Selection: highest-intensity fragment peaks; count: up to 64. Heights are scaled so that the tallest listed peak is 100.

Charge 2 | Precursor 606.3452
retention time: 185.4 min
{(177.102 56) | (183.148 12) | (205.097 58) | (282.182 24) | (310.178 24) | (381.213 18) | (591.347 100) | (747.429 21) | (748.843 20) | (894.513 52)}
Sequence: GFIFGVPLAYK
Match probability: 0.99
Other candidates: none
Formula: C62H90N12O13
Bond coverage: 6 of 10
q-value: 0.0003
Observed mass: 1210.676 Da
Stretches of unproven order: G1-F2, G5-V6, P7-L8, Y10-K11
Explained peaks: 177.102 a2; 205.097 b2; 282.182 PLA internal; 310.178 y2; 381.213 y3; 591.347 y5; 747.429 y7; 894.513 y8

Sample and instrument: The digesting enzyme was trypsin. Measurements were performed with Q Exactive HF as the instrument.